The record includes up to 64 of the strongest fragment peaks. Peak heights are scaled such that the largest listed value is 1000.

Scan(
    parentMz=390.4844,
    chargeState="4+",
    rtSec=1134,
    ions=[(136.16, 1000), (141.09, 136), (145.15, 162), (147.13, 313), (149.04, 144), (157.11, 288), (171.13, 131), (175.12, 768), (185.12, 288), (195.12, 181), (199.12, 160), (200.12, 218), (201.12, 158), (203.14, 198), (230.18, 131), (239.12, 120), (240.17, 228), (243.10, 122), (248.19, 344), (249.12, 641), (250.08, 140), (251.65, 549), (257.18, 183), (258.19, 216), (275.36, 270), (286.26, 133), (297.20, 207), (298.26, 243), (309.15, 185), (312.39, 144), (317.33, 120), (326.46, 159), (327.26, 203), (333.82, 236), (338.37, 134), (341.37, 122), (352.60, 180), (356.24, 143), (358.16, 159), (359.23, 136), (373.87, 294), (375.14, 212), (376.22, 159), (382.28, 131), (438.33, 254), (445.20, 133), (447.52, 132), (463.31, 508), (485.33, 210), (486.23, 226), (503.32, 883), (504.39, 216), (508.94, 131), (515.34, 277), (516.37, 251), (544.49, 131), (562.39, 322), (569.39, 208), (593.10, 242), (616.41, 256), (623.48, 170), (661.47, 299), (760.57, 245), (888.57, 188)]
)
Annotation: y1 (147.13), y2 (248.19), y4 (463.31), y5 (562.39), y6 (661.47), y7 (760.57), y8 (888.57), y9²⁺ (508.94), y10²⁺ (544.49), y11²⁺ (593.10), y2-H2O (230.18), a2 (145.15), a6 (515.34)
Assignment: ATTTPAKKVVVSQTK
Confidence: 99%
Modified residues: none
Elemental formula: C68H123N19O22
Precursor error: -0.3 ppm
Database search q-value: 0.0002
Species: Mus musculus
Observed mass: 1557.908 Da

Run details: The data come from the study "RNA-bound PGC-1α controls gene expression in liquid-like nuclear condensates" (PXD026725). Species of origin: Mus musculus. Enzyme: trypsin. Fragment tolerance: 0.5 m/z.